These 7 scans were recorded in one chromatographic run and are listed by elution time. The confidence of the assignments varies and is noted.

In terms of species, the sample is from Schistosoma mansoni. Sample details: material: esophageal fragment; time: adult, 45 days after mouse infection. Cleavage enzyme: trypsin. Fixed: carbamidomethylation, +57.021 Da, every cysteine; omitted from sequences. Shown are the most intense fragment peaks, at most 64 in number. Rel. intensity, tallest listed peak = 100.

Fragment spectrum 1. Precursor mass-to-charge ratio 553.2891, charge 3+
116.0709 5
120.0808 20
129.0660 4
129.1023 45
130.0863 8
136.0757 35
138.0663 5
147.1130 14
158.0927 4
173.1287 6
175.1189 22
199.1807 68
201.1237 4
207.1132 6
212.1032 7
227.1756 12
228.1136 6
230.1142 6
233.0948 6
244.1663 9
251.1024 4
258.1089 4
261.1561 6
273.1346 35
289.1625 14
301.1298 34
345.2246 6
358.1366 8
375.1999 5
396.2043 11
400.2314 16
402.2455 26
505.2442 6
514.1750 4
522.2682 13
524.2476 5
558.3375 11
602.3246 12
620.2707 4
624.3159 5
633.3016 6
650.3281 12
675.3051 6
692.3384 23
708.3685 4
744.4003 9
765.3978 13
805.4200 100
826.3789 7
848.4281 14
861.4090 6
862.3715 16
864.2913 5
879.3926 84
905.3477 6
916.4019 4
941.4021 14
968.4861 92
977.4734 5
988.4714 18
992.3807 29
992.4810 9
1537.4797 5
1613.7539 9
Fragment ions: [(129.0660, "b2"), (158.0927, "y1-NH3"), (175.1189, "y1"), (289.1625, "y3"), (402.2455, "y4"), (558.3375, "y6"), (744.4003, "y8"), (765.3978, "y15^2"), (988.4714, "y10")]
Call: GALGDKKDEGEGVLGGR
Confidence in the match: 0.90
Runners-up: none in contention
Mass error: +1.4 ppm; Taxon: Schistosoma mansoni

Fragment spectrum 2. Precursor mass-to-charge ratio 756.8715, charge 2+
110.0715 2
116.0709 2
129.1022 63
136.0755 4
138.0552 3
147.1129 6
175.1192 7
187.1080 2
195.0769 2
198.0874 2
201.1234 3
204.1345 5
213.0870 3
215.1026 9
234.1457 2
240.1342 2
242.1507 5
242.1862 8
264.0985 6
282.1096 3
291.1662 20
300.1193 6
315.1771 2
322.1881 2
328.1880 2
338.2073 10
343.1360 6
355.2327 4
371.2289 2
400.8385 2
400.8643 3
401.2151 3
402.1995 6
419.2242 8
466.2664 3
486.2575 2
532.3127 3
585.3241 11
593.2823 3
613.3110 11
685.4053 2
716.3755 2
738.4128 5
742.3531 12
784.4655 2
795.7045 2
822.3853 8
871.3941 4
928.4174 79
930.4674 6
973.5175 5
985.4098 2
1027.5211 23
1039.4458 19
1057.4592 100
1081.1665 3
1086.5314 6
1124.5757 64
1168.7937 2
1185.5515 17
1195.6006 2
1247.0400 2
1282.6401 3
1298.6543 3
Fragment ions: [(136.0755, "immonium Y"), (175.1192, "y1"), (187.1080, "a2"), (215.1026, "b2"), (242.1862, "int LK"), (322.1881, "y2"), (328.1880, "b3"), (371.2289, "int LKE"), (486.2575, "int DLKE"), (585.3241, "b5"), (593.2823, "y9^2"), (613.3110, "y4"), (742.3531, "y5"), (871.3941, "y6"), (928.4174, "y7"), (1039.4458, "y8-H2O"), (1057.4592, "y8"), (1185.5515, "y9"), (1298.6543, "y10")]
Call: VDLKEGEEYQFR
Confidence in the match: 0.99
Runners-up: none in contention
Mass error: +1.9 ppm

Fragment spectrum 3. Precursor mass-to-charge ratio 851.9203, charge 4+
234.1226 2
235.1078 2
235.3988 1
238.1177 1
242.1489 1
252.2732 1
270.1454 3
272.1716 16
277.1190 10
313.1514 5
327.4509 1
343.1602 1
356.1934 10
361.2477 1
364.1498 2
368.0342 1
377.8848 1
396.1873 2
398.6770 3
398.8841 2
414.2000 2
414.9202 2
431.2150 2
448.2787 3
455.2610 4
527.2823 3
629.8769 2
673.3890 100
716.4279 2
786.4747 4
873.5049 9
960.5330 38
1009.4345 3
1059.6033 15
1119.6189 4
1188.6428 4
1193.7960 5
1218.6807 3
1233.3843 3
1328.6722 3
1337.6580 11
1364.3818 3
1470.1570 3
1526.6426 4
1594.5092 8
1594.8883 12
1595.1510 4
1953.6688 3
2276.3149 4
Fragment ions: [(235.1078, "int SF"), (242.1489, "int IQ"), (277.1190, "int FE"), (313.1514, "int PQS"), (356.1934, "b3"), (361.2477, "y3"), (364.1498, "int SFE"), (414.2000, "int QVAD"), (431.2150, "int TSEL"), (448.2787, "y4"), (455.2610, "b4"), (527.2823, "int PQSTI"), (673.3890, "y6"), (786.4747, "y7"), (873.5049, "y8"), (960.5330, "y9"), (1059.6033, "y10"), (1188.6428, "y11")]
Call: NIQVADNHENTTNTSELTSFEVSSIPQSTIK
Confidence in the match: 0.90
Runners-up: none in contention
Mass error: +4.2 ppm; Taxon: Schistosoma mansoni

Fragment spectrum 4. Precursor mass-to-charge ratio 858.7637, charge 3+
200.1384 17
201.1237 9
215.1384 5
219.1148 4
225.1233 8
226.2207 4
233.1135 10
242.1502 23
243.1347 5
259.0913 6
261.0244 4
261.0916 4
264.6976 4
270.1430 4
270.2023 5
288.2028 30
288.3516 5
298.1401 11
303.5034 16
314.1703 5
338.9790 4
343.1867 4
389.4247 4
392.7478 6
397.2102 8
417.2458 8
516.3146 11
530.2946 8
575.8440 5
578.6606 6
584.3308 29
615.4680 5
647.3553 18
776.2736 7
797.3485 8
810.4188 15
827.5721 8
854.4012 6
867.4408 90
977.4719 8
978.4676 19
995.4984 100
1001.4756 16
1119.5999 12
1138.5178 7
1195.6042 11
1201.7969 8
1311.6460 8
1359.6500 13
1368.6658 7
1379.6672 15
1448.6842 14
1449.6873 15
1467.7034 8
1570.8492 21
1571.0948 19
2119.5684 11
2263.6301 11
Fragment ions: [(201.1237, "int IS"), (215.1384, "int EL-CO"), (225.1233, "b2-NH3"), (242.1502, "b2"), (243.1347, "int EL"), (288.2028, "y2"), (343.1867, "int WR"), (417.2458, "y3"), (516.3146, "y4"), (584.3308, "b4"), (647.3553, "y5"), (810.4188, "y6"), (867.4408, "y7"), (978.4676, "y8-NH3"), (995.4984, "y8"), (1195.6042, "y10"), (1379.6672, "b12"), (1448.6842, "b13-H2O"), (1449.6873, "b13-NH3")]
Call: IQWRPPISNDGDSIQGYMVELR
Confidence in the match: 0.90
Runners-up: none in contention
Mass error: -0.1 ppm; Taxon: Schistosoma mansoni

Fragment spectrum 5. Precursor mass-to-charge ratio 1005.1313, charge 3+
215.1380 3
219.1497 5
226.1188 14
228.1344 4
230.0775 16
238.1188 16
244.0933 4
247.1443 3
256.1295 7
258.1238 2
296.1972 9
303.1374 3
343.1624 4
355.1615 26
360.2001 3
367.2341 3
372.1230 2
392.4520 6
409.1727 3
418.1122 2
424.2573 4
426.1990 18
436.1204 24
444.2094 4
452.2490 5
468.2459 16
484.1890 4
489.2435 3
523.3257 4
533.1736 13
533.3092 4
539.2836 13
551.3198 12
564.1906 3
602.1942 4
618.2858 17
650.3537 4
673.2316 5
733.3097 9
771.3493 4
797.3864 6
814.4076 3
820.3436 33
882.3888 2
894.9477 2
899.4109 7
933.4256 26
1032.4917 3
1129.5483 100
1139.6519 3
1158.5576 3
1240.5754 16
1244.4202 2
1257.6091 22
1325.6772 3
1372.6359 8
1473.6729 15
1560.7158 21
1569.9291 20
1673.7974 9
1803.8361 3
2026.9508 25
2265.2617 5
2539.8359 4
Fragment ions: [(226.1188, "int PQ"), (238.1188, "int PSA-H2O"), (244.0933, "int DQ"), (256.1295, "int PSA"), (296.1972, "int PVV"), (355.1615, "int PQE"), (360.2001, "y3"), (367.2341, "int APVV"), (372.1230, "b3-CH4SO"), (418.1122, "b3-H2O"), (424.2573, "int VVPQ"), (436.1204, "b3"), (452.2490, "int PSAPV"), (468.2459, "int PQEI"), (489.2435, "y4"), (533.1736, "b4"), (551.3198, "int PSAPVV"), (602.1942, "b5-H2O"), (618.2858, "y5"), (650.3537, "int PVVPQE"), (673.2316, "b6-H2O"), (733.3097, "y6"), (820.3436, "y7"), (933.4256, "y8"), (1032.4917, "y9"), (1129.5483, "y10"), (1240.5754, "y11-NH3"), (1257.6091, "y11"), (1372.6359, "y12"), (1473.6729, "y13"), (1560.7158, "y14"), (1673.7974, "y15")]
Call: [Acetyl]-MM[Oxidation]DPSAPVVPQEISTDQPVLSDEENAR
Confidence in the match: 0.60
Runners-up: [Acetyl]-M[Oxidation]MDPSAPVVPQEISTDQPVLSDEENAR (prob. 0.40)
Localization is not certain.
Likely also present: DNLTLWASDQTAEGDGNDS, charge 2, m/z 1004.92; its peaks: b2 230.0775, b3 343.1624, b4 444.2094, y6 564.1906, b7 814.4076

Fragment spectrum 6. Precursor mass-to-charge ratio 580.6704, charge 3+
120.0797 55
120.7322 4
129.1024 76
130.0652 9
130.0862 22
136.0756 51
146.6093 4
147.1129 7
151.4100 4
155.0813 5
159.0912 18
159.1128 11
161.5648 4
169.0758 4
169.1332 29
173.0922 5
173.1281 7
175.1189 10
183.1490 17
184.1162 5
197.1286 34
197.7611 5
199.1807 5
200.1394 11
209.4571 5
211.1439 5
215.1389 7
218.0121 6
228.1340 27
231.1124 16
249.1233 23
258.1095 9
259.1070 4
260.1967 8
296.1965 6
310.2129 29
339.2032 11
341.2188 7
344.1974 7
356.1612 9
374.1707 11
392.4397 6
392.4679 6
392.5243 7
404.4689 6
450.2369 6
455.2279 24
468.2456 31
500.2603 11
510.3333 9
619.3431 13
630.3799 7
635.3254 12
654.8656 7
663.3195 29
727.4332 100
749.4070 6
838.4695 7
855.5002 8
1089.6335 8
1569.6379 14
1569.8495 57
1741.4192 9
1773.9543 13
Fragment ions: [(120.0797, "immonium F"), (129.1024, "y1-H2O"), (130.0862, "y1-NH3"), (147.1129, "y1"), (249.1233, "a2"), (259.1070, "b2-H2O"), (260.1967, "y2"), (310.2129, "int PVL"), (339.2032, "int QPL"), (344.1974, "int FPV"), (356.1612, "b3-H2O"), (374.1707, "b3"), (455.2279, "b4-H2O"), (468.2456, "int PLQE"), (630.3799, "y5"), (727.4332, "y6"), (838.4695, "y7-NH3"), (855.5002, "y7")]
Call: EFPVLLSVQPLQEIK
Confidence in the match: 0.90
Runners-up: none in contention
Mass error: +1.4 ppm
Likely also present: SRQQYIINILSAAKIPFEVK, charge 4, m/z 580.33; its peaks: b4 500.2603, y5 619.3431, b5 663.3195, y10 1089.6335

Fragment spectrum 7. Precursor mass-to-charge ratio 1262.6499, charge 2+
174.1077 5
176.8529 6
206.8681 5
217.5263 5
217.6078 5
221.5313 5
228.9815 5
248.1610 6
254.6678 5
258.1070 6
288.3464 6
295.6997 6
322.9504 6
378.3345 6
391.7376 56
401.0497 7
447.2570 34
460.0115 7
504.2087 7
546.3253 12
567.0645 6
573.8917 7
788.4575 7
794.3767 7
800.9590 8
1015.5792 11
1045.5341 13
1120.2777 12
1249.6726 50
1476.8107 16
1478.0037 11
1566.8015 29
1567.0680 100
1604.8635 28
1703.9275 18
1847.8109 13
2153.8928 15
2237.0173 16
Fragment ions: [(248.1610, "y2"), (447.2570, "y4"), (546.3253, "y5"), (788.4575, "y7"), (1015.5792, "y9"), (1249.6726, "y11"), (1476.8107, "y13"), (1604.8635, "y14"), (1703.9275, "y15")]
Call: AVESYDGVVQNISFVQEIVAQTK
Confidence in the match: 0.90
Runners-up: none in contention
Mass error: -0.2 ppm; Taxon: Schistosoma mansoni